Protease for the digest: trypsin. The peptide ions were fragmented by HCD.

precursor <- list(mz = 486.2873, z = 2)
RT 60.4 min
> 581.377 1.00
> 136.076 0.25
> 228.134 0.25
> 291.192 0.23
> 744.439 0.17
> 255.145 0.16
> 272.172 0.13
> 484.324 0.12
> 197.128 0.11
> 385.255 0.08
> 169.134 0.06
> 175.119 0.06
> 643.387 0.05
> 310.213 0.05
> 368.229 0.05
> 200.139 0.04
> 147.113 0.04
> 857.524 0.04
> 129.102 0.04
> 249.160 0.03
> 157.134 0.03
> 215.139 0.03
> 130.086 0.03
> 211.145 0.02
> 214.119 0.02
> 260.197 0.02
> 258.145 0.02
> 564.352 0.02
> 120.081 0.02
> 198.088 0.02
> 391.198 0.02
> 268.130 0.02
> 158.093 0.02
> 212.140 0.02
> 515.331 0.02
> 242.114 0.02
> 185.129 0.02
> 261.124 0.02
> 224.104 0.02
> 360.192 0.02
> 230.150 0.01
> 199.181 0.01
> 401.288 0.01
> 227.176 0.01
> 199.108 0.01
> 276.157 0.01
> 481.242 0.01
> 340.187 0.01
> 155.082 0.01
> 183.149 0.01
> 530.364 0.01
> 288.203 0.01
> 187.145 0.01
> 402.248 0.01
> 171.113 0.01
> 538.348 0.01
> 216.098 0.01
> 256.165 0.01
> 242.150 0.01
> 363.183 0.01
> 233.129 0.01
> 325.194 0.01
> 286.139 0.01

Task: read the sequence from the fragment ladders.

Precursor m/z 486.2873 at 2+ works out to 970.560 Da neutral mass.

y series | from C-terminus | start H2O + H+ (19.018):
y1 175.119: +156.101 = R
y2 272.172: +97.053 = P
y3 385.255: +113.083 = L/I
y4 484.324: +99.069 = V
y5 581.377: +97.053 = P
y6 744.439: +163.062 = Y
y7 857.524: +113.085 = L/I
From: last y ion; to: whole peptide (MH+); difference: 114.04 = maybe N, or G + G

Starting from a proton (1.007), the b series reads from the N-terminus:
b2 228.134: +227.127 = a gap, perhaps A + R, or L/I + N, or Q + V
b3 391.198: +163.064 = Y

The steps fix <gap 114.04>LYPVLPR, where a mass stands for residues that they leave open. L = Leu or Ile.

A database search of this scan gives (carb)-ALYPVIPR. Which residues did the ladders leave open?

114.04 = (carb)-A (calculated 114.043)
Peptide mass: 970.560 Da (calculated).

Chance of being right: 0.99
Fragment matches:
175.12,y(1)
272.17,y(2)
385.26,y(3)
484.32,y(4)
581.38,y(5)
291.19,y(5)++
744.44,y(6)
857.52,y(7)
228.13,b(2)
391.20,b(3)
158.09,y(1)-NH3
255.15,y(2)-NH3
368.23,y(3)-NH3
564.35,y(5)-NH3
200.14,a(2)
169.13,int. PV-CO
183.15,int. IP-CO
197.13,int. PV
211.15,int. IP
233.13,int. YP-CO
261.12,int. YP
310.21,int. PVI
360.19,int. YPV
136.08,immonium Y